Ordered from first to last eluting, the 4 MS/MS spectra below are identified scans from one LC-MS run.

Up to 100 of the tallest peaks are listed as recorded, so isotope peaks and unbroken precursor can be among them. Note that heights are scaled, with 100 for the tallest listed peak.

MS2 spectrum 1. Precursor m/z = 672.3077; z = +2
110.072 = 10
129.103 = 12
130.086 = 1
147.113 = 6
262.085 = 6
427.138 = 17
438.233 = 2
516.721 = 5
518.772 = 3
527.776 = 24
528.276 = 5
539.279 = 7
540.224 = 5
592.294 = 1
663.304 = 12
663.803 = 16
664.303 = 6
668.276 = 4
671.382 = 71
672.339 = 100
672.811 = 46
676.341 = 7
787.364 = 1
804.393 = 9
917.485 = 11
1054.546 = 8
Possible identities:
1) C[Carbamidomethyl]EHLQHTGSFK [highly likely, 90%]
Modified residues: carbamidomethylation on C1; Protein's organism: Pseudomonas putida; Precursor neutral mass: 1342.601 Da; Order not fixed by the main ion series: G8-F10
Fragment annotation:
- imm H, 110.072
- y1-H2O, 129.103
- y1-NH3, 130.086
- y1, 147.113
- a2, 262.085
- b3, 427.138
- y4, 438.233
- b9-H2O²⁺, 516.721
- y9-H2O²⁺, 518.772
- y9²⁺, 527.776
- y9²⁺+i, 528.276
- y5, 539.279
- b4, 540.224
- y10²⁺, 592.294
- prec-H2O²⁺, 663.304
- prec-NH3²⁺, 663.803
- prec-NH3²⁺+i, 664.303
- b5, 668.276
- y6, 676.341
- y7-NH3, 787.364
- y7, 804.393
- y8, 917.485
- y9, 1054.546

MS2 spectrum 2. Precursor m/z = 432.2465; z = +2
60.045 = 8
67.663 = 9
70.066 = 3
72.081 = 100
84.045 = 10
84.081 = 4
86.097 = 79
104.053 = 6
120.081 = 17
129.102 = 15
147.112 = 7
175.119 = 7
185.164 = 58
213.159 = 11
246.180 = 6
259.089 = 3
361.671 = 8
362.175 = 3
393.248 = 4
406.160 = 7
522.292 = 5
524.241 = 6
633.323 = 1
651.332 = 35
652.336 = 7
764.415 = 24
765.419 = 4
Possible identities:
1) VLEEFVK [almost certain, 99%]
Modified residues: none; Protein's organism: Pseudomonas putida; Precursor neutral mass: 862.478 Da; Order not fixed by the main ion series: none
Fragment annotation:
- imm V, 72.081
- imm E-H2O, 84.045
- imm K-NH3, 84.081
- imm L/I, 86.097
- imm F, 120.081
- y1-H2O, 129.102
- y1, 147.112
- a2, 185.164
- b2, 213.159
- y2, 246.180
- internal-EE, 259.089
- y3, 393.248
- internal-EEF, 406.160
- y4, 522.292
- y5-H2O, 633.323
- y5, 651.332
- y5+i, 652.336
- y6, 764.415
- y6+i, 765.419

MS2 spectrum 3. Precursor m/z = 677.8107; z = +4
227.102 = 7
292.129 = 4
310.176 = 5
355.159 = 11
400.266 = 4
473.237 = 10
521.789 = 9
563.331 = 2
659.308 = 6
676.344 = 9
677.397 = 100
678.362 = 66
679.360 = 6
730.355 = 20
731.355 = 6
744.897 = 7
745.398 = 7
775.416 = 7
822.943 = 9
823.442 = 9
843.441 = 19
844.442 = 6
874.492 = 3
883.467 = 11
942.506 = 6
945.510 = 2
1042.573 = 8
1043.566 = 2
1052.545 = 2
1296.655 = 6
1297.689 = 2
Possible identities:
1) EMIEEMASAYQEPEQVIAWYYK [highly likely, 90%]
Modified residues: none; Protein's organism: Pseudomonas putida; Precursor neutral mass: 2707.214 Da; Order not fixed by the main ion series: E1-E12, P13-Q15, Y21-K22
Fragment annotation:
- internal-EP, 227.102
- internal-YQ, 292.129
- y2, 310.176
- internal-QEP, 355.159
- y3, 473.237
- y4, 659.308
- y5, 730.355
- y5+i, 731.355
- y6, 843.441
- y6+i, 844.442
- y7, 942.506
- y10, 1296.655

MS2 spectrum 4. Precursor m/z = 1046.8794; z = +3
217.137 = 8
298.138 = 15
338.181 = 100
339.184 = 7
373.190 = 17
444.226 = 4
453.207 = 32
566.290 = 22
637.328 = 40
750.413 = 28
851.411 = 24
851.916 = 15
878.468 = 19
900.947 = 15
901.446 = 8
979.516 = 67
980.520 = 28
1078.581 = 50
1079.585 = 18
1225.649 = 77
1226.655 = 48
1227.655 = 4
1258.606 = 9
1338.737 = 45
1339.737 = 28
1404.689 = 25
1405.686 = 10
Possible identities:
1) MIQAPILHVNGDDPEAVLFVTQLAIDYR [almost certain, 99%]
Modified residues: none; Protein's organism: Pseudomonas putida; Precursor neutral mass: 3137.616 Da; Order not fixed by the main ion series: M1-Q3, P5-D13, P14-A16, Y27-R28
Fragment annotation:
- a2, 217.137
- internal-PEA, 298.138
- y2, 338.181
- y2+i, 339.184
- b3, 373.190
- b4, 444.226
- y3, 453.207
- y4, 566.290
- y5, 637.328
- y6, 750.413
- b16²⁺, 851.411
- b16²⁺+i, 851.916
- y7, 878.468
- b17²⁺, 900.947
- b17²⁺+i, 901.446
- y8, 979.516
- y8+i, 980.520
- y9, 1078.581
- y9+i, 1079.585
- y10, 1225.649
- y10+i, 1226.655
- y10+2i, 1227.655
- y11, 1338.737
- y11+i, 1339.737
- b13, 1404.689
- b13+i, 1405.686

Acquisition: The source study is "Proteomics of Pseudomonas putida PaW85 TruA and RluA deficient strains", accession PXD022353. The sample analysed here came from Pseudomonas putida KT2440. Recorded for this sample: strain: PaW85 (KT2440 isogenic); material: whole cells; genotype: wild type; medium: M9 glucose + casamino acids; time: mid-log phase. Enzyme used for proteolysis: trypsin. Note that the instrument was LTQ Orbitrap XL.